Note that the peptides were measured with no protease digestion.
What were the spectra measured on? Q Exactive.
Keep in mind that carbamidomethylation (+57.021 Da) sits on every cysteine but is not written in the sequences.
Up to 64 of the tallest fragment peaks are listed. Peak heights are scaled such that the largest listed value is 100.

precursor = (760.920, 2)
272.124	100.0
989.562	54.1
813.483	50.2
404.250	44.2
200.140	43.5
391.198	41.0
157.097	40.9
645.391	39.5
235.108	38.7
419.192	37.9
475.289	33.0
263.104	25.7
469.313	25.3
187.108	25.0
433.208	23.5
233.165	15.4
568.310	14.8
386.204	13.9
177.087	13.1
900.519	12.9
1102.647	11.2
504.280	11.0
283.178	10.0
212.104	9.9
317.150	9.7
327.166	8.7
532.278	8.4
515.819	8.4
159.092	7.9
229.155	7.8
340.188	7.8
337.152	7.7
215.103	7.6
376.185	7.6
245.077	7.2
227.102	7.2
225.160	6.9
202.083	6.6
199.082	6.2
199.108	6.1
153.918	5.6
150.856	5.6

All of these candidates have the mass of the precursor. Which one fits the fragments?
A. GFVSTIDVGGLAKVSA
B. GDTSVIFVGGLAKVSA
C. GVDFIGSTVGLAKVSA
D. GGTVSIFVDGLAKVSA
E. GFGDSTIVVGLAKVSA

Selected: C, GVDFIGSTVGLAKVSA. Totals of matched b and y ions: 5 for A, 4 for B, 10 for C, 4 for D and 4 for E.

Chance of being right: 0.99
Peaks accounted for: y2 177.087, y4 404.250, y5 475.289, y7 645.391, y11 989.562, y12 1102.647, b2 157.097, b3 272.124, b4 419.192, b5 532.278, a4 391.198, a5 504.280, internal VS 187.108, internal AK 200.140, internal VD 215.103, internal DF-CO 235.108, internal DF 263.104, internal DFI 376.185, internal DFIG 433.208